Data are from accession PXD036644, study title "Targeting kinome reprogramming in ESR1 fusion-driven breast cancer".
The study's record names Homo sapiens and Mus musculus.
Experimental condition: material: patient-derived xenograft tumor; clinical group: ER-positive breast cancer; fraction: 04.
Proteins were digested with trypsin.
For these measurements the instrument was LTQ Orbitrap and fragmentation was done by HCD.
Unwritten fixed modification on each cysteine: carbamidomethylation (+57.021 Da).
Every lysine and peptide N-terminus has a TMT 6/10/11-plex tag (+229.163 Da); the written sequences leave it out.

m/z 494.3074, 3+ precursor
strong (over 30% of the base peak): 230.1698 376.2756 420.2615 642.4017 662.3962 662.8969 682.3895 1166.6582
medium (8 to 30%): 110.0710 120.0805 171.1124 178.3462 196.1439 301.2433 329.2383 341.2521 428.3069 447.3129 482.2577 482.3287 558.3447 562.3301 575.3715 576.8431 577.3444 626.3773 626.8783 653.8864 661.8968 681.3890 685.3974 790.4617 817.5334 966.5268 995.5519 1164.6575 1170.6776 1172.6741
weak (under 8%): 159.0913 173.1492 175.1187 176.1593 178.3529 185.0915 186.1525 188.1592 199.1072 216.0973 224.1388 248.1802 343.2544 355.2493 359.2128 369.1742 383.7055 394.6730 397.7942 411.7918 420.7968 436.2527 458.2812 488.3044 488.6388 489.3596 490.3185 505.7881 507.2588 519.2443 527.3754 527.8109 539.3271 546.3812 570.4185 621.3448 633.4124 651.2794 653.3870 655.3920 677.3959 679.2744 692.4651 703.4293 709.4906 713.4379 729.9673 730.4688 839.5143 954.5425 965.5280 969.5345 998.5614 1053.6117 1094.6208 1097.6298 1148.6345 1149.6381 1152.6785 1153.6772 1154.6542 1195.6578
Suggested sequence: unassigned
Precursor neutral mass: 1479.900 Da